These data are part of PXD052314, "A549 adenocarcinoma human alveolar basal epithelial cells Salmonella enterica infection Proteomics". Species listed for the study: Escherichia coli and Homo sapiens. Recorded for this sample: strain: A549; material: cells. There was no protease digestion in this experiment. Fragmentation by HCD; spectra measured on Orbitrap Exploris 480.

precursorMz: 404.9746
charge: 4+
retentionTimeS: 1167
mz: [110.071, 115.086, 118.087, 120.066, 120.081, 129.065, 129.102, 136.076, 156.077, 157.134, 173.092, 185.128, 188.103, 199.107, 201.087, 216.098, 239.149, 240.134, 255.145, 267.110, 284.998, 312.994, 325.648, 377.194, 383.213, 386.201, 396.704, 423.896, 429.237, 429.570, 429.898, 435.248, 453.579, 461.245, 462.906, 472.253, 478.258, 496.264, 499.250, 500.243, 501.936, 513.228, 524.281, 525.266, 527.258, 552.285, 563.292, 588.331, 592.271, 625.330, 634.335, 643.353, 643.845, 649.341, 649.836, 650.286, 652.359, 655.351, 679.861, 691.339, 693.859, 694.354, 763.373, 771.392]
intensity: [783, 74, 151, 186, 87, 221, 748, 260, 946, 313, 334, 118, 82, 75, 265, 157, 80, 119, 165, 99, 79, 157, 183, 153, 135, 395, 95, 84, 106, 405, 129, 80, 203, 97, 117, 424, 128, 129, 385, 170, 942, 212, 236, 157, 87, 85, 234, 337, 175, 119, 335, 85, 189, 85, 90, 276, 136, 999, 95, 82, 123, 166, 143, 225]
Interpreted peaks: y1+ +V 118.09; y2+ +H 255.15; y4+ +EE 513.23; y5+ +H 650.29; y5++ 325.65; y6+ +L 763.37; y9++ +GKV 524.28; y10++ +K 588.33; y11++ +Q 652.36; y11+++ 435.25; y12+++ +E 478.26; y13+++ +A 501.94; b2+ +LA 185.13; y11-H2O++ 643.35; y11-NH3++ 643.85; a2+ 157.13; int EQK 386.20; imm H 110.07
Sequence: LAEQKGKVLHEEHV 99%
Mods: none; Elemental formula: C71H117N21O22; Monoisotopic mass: 1615.8682 Da; Error: +0.7 ppm; Intensity explained: 34%; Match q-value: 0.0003; Protein's organism: Homo sapiens; Observed mass: 1615.869 Da; Stretches of unproven order: G6-V8